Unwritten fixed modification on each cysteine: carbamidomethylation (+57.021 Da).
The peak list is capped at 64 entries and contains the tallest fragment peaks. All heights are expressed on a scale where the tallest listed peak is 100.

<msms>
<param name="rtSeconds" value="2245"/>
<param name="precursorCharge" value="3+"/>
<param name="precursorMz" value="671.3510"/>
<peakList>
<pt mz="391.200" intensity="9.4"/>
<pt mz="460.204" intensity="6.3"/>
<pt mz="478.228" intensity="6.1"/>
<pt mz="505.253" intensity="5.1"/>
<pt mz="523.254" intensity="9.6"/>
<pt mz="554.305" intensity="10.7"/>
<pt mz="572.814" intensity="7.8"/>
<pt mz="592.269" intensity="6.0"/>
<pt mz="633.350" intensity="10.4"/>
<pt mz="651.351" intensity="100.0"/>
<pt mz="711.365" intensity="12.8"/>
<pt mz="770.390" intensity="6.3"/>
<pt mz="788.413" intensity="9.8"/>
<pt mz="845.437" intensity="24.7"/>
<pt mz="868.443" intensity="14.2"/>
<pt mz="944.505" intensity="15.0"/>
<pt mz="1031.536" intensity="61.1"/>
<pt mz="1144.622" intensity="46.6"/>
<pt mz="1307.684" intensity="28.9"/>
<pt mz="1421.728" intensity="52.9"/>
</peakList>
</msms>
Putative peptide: YLNSINYLSVGHPPFYK
Probability correct: 0.99
Modified residues: none
Mass error: +5.4 ppm
Explained intensity: 90%
Bond coverage: 12 of 16
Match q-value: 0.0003
Precursor neutral mass: 2011.031 Da
Peak assignments: 554.305 [y4] | 651.351 [y5 +P] | 788.413 [y6 +H] | 845.437 [y7 +G] | 944.505 [y8 +V] | 1031.536 [y9 +S] | 1144.622 [y10 +L] | 572.814 [y10^2] | 1307.684 [y11 +Y] | 1421.728 [y12 +N] | 711.365 [y12^2] | 868.443 [y15^2 +NSI] | 391.200 [b3 +YLN] | 478.228 [b4 +S]

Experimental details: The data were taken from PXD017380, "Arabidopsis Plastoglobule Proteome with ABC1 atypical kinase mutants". Taxon: Arabidopsis thaliana. Sample details: strain: Col-0; time: 2.5 weeks growth; medium: soil, 16 hour photoperiod. The proteins had been digested by trypsin. Spectra were acquired on Q Exactive.